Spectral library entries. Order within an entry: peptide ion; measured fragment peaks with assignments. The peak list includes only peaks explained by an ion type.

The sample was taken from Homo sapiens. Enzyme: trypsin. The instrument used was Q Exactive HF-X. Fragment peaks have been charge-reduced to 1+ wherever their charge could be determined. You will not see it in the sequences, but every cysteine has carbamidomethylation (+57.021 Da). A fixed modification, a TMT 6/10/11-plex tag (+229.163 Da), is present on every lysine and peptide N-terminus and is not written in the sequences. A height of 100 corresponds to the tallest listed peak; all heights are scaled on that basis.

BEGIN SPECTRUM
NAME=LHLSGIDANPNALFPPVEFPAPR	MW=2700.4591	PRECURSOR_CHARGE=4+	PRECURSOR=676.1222
mz, Abundance, annotation
110.0712, 14.0, Imm-H
120.0807, 42.9, Imm-F
158.0923, 4.1, y1-NH3+
175.1189, 23.9, y1+
230.1700, 21.6, intact tag
255.1452, 37.2, y2-NH3+
272.1716, 63.2, y2+
283.1400, 28.1, int. ANP
326.1706, 8.1, int. PVE
343.2541, 9.2, b1+
423.2243, 4.9, int. PPVE
440.2617, 15.6, y4+
456.7501, 4.9, y8++
480.3132, 13.7, b2+
570.2941, 6.5, int. PPVEF
587.3299, 20.4, y5+
593.3973, 10.9, b3+
680.4290, 10.7, b4+
716.3716, 7.7, y6+
737.4505, 20.0, b5+
815.4387, 7.4, y7+
822.5400, 12.3, a6+
850.5356, 10.0, b6+
912.4936, 14.8, y8+
965.5615, 69.5, b7+
1009.5457, 100.0, y9+
1036.5985, 39.2, b8+
1122.6475, 10.9, a9+
1133.6161, 9.2, b9-NH3+
1150.6417, 99.3, b9+
1156.6158, 10.2, y10+
1247.6945, 10.7, b10+
1344.7113, 13.8, b11-NH3+
1361.7362, 10.6, b11+
1415.7491, 4.6, b12-NH3+
1432.7747, 28.5, b12+
END SPECTRUM
Match confidence: high